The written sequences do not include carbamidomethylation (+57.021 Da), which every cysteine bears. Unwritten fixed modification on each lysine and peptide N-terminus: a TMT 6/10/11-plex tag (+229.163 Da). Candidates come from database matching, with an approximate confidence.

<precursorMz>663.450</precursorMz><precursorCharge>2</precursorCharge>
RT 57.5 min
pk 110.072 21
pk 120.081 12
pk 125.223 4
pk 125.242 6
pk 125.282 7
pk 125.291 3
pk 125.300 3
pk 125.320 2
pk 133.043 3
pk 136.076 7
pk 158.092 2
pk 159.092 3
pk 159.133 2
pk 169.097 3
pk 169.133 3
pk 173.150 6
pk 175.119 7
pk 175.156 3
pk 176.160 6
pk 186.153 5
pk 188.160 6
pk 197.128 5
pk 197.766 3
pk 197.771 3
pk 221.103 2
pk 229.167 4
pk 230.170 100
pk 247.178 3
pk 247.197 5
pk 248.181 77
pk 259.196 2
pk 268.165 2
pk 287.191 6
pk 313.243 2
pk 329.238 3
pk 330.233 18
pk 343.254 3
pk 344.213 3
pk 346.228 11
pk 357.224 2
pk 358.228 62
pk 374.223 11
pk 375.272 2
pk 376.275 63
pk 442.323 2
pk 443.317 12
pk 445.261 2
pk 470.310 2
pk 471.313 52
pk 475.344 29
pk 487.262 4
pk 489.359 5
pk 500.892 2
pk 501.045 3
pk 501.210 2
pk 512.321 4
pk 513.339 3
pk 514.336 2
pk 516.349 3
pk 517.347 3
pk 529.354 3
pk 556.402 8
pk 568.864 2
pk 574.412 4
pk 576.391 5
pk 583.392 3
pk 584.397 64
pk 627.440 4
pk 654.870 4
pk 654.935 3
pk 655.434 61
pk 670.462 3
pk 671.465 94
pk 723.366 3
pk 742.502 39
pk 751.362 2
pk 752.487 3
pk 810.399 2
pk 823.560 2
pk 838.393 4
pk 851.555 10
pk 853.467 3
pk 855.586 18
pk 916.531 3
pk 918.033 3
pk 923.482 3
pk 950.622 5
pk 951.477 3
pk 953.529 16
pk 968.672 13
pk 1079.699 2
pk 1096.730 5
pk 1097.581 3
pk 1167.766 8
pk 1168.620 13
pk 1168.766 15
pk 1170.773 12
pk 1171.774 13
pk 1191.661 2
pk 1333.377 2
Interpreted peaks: y1 (376.275), y2 (475.344), y3 (574.412), y4 (671.465), y5 (742.502), y6 (855.586), y7 (968.672), b1 (358.228), b2 (471.313), b3 (584.397), b4 (655.434), b5 (752.487), b6 (851.555), b7 (950.622), a1 (330.233), a2 (443.317), a3 (556.402), a4 (627.440), a6 (823.560), p-NH3^2 (654.935), int AP (169.097), int PV-CO (169.133), int PV (197.128), int APV (268.165), tag ion (230.170)
Peptide candidates:
  QLLAPVVK: high
Calculated monoisotopic mass: 1324.8848 Da | Protein match: IQ motif containing GTPase activating protein 2 (IQGAP2, A0A8C5AXI6) | Residues: 1080-1087 | Organism: Gadus morhua | Precursor neutral mass: 1324.885 Da | Residues the ladder does not order: none

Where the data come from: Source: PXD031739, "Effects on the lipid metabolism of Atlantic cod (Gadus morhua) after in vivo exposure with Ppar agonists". The sample under study is from Gadus morhua. Juvenile male Atlantic cod were injected with the Ppar agonists WY-14,643 or GW501516 at low and high dose, or with solvent control. Liver proteomics with TMT 10-plex labelling was used to study effects on lipid metabolism. Sample details: material: liver. Enzymatic digestion was performed using trypsin. Peptides were fragmented with HCD and the spectra were recorded on Q Exactive.